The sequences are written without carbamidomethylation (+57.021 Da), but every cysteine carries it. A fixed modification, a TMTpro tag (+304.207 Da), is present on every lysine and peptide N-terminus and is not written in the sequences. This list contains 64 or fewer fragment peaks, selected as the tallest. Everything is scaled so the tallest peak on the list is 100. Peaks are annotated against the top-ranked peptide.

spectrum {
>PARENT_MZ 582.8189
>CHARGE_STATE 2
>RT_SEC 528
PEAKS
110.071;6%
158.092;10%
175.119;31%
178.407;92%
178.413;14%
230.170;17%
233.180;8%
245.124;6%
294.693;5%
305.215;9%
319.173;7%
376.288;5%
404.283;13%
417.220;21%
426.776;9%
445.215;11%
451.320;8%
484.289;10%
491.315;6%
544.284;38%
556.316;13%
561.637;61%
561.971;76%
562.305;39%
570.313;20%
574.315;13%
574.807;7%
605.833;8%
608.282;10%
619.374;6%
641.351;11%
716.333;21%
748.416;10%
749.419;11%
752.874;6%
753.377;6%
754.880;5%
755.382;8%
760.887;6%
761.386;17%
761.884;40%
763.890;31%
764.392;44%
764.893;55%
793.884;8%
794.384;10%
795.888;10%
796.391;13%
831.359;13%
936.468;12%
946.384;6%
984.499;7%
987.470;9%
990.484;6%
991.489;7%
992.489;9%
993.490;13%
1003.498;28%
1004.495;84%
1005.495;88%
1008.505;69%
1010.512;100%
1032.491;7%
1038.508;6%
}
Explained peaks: 175.119 (y1); 417.220 (y4); 404.283 (b1); 491.315 (b2); 619.374 (b3); 748.416 (b4); 158.092 (y1-NH3); 376.288 (a1); 305.215 (cleaved tag)
Rank 1: VSQEAGNR [60%]
Observed mass: 1163.623 Da

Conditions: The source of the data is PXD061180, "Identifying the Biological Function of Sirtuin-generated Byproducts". Taxon: Homo sapiens. Sample conditions: strain: HCT116; material: cell lysate; extract: soluble fraction after 48-58 °C heat gradient; multiplexed treatments: water control, O-acetyl-ADP-ribose, ADP-ribose, nicotinamide, NAD, AMP (1 mM each). The protein sample was treated with trypsin for digestion. MS instrument: Orbitrap Fusion Lumos | fragmentation: HCD.